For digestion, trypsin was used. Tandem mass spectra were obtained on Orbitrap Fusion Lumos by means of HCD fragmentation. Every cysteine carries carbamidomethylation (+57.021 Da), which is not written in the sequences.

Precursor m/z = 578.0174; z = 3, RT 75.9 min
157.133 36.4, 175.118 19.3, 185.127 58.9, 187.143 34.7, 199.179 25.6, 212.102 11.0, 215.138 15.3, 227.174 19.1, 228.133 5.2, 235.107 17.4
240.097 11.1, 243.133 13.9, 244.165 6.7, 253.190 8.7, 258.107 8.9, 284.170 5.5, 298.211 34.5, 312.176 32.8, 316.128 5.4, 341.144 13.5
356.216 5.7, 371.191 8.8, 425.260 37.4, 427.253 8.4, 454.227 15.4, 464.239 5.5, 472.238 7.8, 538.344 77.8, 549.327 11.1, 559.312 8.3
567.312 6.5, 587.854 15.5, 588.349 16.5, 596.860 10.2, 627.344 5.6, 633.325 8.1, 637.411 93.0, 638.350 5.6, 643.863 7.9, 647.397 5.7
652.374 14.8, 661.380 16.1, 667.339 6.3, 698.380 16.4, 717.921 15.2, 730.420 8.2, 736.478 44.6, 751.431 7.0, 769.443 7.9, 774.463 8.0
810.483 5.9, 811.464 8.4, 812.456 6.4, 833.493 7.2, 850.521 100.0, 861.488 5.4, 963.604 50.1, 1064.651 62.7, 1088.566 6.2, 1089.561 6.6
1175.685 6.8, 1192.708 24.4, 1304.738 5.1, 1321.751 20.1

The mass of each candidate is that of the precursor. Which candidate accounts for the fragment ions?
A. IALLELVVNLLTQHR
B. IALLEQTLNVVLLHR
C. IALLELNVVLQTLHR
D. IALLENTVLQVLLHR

Option B.

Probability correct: 0.99
Fragment ions: 850.521 (y7+), 637.411 (y5+), 538.344 (y4+), 1064.651 (y9+), 185.127 (b2+), 963.604 (y8+), 736.478 (y6+), 425.260 (y3+), 157.133 (a2+), 187.143 (internal TL-CO), 298.211 (b3+), 312.176 (y2+), 199.179 (internal LL-CO), 1192.708 (y10+), 1321.751 (y11+), 175.118 (y1+), 227.174 (internal LL), 588.349 (y10-NH3++), 661.380 (y11++), 587.854 (y10-H2O++), 215.138 (internal TL), 717.921 (y12++), 652.374 (y11-H2O++), 243.133 (internal LE), 240.097 (internal EQ-H2O), 596.860 (y10++), 258.107 (internal EQ), 371.191 (internal LEQ), 427.253 (internal ALLE), 774.463 (y13++), 769.443 (b7+), 472.238 (internal LEQT), 833.493 (y7-NH3+), 751.431 (b7-H2O+), 1175.685 (y10-NH3+), 356.216 (internal LLE), 228.133 (internal LN)